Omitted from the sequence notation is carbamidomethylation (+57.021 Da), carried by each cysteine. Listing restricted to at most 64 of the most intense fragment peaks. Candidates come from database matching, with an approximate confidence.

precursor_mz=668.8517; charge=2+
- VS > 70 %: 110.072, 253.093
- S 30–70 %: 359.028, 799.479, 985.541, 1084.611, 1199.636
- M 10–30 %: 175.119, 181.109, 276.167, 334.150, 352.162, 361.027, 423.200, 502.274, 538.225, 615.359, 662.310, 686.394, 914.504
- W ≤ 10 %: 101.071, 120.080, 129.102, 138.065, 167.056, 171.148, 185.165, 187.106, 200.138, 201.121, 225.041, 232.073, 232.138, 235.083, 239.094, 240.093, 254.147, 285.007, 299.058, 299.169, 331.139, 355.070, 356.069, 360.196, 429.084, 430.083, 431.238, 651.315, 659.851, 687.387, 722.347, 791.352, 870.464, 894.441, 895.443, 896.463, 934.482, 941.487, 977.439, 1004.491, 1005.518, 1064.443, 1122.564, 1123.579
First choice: HDVADLALAAQGR (prob. 0.99)
Formula: C56H93N19O19 | Precursor error: -0.5 ppm | Intensity explained: 67% | Bond coverage: 12 of 12 | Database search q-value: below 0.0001 | From protein: Adenosylhomocysteinase (ahcY, Q0RR77) | Position in protein: 25-37 | Neutral mass: 1335.689 Da
Annotated peaks: 110.072 is imm(H) | 253.093 is b2 | 1084.611 is y11 | 985.541 is y10 | 1199.636 is y12 | 799.479 is y8 | 334.150 is b3-H2O | 352.162 is b3 | 686.394 is y7 | 914.504 is y9 | 175.119 is y1 | 615.359 is y6 | 538.225 is b5 | 502.274 is y5 | 423.200 is b4 | 651.315 is b6 | 659.851 is p-H2O²⁺ | 431.238 is y4 | 722.347 is b7 | 235.083 is b2-H2O | 232.138 is y2 | 360.196 is y3 | 101.071 is imm(Q)

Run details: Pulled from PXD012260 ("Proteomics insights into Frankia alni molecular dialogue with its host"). Sample species: Frankia alni ACN14a. The digesting enzyme was trypsin. Acquisition was done on Q Exactive.